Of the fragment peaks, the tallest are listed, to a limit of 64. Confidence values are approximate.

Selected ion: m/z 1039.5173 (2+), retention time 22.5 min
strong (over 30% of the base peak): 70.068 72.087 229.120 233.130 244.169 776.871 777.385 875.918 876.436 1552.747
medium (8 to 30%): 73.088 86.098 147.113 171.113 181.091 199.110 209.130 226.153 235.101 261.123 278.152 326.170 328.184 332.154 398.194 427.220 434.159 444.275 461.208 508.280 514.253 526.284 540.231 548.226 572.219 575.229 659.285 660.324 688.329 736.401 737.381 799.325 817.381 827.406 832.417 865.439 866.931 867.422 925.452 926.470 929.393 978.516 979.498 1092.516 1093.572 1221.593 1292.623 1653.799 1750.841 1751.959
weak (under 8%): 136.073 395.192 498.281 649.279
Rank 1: IDVPTPYAENLEYESLPK (99%)
Calculated monoisotopic mass: 2077.0256 Da
Explained intensity: 67%
Bond coverage: 13 of 17
Cleavage: one end was not made by the enzyme
Residues whose order the peaks leave open: I1-D2, P6-Y7, Y13-E14, S15-L16
Fragment matches: y13^2+ 776.871; y2 244.169; y13^2+ isotope 777.385; y13 1552.747; int PY-CO 233.130; b2 229.120; immonium P 70.068; y15^2+ 875.918; y11 1292.623; y14^2+ 827.406; y4 444.275; int PT 199.110; b5 526.284; int PYA 332.154; int PY 261.123; y7 865.439; int PT-CO 171.113; immonium L/I 86.098; b3 328.184; int ESLP 427.220; y15 1750.841; y9 1092.516; y15-H2O^2+ 866.931; y10 1221.593; y6 736.401; y1 147.113; y15-NH3^2+ 867.422; y2-H2O 226.153; y14 1653.799; y8 978.516; b5-H2O 508.280; int PYAENL 688.329; y16^2+ 925.452; a5 498.281; immonium Y 136.073

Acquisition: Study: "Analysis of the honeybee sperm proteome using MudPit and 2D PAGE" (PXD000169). The sample comes from Apis mellifera. Conditions of this sample: material: sperm; time: adult male, 2-3 weeks after emergence; method: MudPIT, strong cation exchange then C18, Agilent QTOF. Proteolytic enzyme: trypsin.